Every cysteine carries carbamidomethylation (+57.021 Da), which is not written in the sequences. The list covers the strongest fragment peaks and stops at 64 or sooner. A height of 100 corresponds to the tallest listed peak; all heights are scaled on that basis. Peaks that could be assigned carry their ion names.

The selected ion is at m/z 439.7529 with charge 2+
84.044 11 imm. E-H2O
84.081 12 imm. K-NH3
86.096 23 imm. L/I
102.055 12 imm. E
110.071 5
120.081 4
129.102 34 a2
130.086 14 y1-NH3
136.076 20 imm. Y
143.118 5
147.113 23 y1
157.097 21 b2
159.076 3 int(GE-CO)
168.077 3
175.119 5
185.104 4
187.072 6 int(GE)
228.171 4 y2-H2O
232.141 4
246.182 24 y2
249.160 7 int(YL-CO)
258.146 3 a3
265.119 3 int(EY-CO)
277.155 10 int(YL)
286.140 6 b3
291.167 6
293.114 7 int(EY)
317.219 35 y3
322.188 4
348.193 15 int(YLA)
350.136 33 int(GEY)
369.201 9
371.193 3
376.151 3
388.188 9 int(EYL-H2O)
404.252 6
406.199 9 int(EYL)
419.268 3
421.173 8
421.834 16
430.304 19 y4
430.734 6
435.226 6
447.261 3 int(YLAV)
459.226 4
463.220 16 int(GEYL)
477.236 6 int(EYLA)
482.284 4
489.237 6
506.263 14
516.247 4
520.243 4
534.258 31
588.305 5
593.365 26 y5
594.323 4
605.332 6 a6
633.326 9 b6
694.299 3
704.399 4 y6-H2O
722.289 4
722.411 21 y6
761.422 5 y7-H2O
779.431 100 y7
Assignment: VGEYLAVK (0.99)
Error: +0.4 ppm
Explained intensity: 75%
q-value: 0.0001
Protein match: cytochrome-b5 reductase (KIW84_032865, A0A9D4XYP2)
Organism: Pisum sativum
Measured neutral mass: 877.491 Da

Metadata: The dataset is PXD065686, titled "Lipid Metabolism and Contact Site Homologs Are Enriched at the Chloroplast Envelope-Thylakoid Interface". The material is from Lathyrus oleraceus. The sample: material: chloroplast membrane fraction; extract: sucrose gradient membrane fraction, in-gel tryptic digest. The sample was digested using trypsin. Which instrument? Orbitrap Eclipse.